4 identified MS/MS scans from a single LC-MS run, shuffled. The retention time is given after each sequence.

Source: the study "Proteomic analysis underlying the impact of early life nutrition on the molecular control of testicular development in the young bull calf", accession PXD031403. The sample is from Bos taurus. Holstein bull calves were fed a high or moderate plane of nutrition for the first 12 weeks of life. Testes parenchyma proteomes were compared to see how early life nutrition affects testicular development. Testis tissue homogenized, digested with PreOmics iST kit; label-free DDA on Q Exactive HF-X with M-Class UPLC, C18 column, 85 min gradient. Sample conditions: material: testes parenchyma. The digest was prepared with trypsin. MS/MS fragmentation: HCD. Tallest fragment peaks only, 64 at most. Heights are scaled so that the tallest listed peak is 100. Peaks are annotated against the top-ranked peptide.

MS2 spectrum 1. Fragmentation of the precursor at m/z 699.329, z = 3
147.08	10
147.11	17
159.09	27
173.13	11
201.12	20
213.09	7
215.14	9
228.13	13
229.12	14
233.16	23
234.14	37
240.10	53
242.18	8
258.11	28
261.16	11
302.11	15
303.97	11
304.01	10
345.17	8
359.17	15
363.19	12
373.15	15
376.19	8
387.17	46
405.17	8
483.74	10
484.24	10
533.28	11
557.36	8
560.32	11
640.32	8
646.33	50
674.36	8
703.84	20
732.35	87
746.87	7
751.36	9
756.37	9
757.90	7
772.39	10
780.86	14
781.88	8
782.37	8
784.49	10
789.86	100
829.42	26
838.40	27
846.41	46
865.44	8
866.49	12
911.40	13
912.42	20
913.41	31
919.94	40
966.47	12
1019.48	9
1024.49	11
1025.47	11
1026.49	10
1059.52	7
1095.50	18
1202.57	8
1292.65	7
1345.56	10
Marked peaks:
ion	m/z
y1	147.11
immonium W	159.09
int LD-CO	201.12
int LD	229.12
int FL-CO	233.16
y2	234.14
b2-H2O	240.10
b2	258.11
int FL	261.16
y3-H2O	345.17
y3	363.19
int FLD	376.19
b3-H2O	387.17
b3	405.17
y10++	646.33
y11++	703.84
y12++	732.35
y13-H2O++	780.86
y13++	789.86
y14++	846.41
y15++	919.94
ID: EQFLDGDGWTERWIESK
Certainty: 0.99
Elution time: 86.5 minutes

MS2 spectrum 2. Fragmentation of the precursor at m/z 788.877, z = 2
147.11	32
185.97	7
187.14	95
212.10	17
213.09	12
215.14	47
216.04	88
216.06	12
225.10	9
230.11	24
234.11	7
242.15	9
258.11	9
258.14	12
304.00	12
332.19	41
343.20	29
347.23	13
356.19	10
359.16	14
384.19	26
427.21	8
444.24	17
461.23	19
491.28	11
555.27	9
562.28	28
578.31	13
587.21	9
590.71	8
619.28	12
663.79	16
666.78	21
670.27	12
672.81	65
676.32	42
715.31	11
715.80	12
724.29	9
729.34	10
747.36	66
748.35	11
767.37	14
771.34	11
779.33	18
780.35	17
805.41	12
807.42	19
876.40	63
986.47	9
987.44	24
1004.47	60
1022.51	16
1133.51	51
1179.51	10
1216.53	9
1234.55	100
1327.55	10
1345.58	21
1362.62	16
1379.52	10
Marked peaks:
ion	m/z
y1	147.11
a2	187.14
int QT-H2O	212.10
b2	215.14
int QT	230.11
int LQ	242.15
int EQ	258.11
y2-NH3	258.14
y3	332.19
b3	343.20
int QTE	359.16
b4-NH3	427.21
b4	444.24
y4	461.23
b5-H2O	555.27
y5	562.28
y12-H2O++	672.81
y6	676.32
y7	747.36
y8	876.40
y9-NH3	987.44
y9	1004.47
y10	1133.51
y11	1234.55
y12-NH3	1345.58
y12	1362.62
ID: TLQTEQEANTEGQK
Certainty: 0.99
Elution time: 19.7 minutes

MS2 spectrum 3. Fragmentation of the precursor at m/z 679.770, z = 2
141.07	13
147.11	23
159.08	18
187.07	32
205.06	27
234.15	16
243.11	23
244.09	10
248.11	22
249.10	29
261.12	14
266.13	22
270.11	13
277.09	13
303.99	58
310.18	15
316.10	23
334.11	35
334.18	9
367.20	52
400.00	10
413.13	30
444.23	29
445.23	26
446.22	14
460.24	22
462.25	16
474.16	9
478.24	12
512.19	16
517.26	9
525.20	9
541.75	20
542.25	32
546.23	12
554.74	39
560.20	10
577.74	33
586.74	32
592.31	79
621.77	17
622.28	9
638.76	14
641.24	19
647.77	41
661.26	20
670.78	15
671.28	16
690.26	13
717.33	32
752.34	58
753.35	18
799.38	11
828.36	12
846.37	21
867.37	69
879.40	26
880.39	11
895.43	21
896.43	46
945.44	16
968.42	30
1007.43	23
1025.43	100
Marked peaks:
ion	m/z
y1	147.11
a2	159.08
b2	187.07
int M[Oxidation]G	205.06
b3-CH4SO	270.11
int EM[Oxidation]	277.09
y2	310.18
b3-H2O	316.10
b3	334.11
y3	367.20
b5-H2O	474.16
y4-NH3	478.24
y10-CH4SO++	554.74
y10-H2O++	577.74
y10++	586.74
y5	592.31
precursor-CH4SO++	647.77
y6	752.34
y7	867.37
y8	968.42
y9-H2O	1007.43
y9	1025.43
ID: GEM[Oxidation]GTDC[Carbamidomethyl]PQGYK
Certainty: 0.99
Elution time: 19.3 minutes

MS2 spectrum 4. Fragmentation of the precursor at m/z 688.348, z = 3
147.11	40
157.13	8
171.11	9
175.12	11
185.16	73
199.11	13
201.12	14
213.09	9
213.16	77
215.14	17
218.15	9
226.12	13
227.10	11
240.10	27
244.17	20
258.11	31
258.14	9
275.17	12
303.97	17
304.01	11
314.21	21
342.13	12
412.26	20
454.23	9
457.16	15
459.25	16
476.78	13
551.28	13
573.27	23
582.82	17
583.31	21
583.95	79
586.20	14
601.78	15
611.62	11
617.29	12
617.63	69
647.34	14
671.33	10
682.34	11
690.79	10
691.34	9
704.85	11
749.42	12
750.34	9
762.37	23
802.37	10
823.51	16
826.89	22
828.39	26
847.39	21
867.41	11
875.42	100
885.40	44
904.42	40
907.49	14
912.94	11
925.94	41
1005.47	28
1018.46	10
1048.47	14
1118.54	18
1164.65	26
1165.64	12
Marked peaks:
ion	m/z
y1	147.11
a2	185.16
b2	213.16
y2-NH3	258.14
y2	275.17
b3	314.21
int PED	342.13
y7++	412.26
int PEDD	457.16
y8++	476.78
y10++	582.82
y15+++	583.95
y16+++	617.63
y11++	647.34
precursor-H2O+++	682.34
y12++	704.85
y13++	762.37
y7	823.51
y14++	826.89
y15++	875.42
y16++	925.94
y10	1164.65
ID: LVTPEDDEPDEPRPVVQK
Certainty: 0.99
Elution time: 43.1 minutes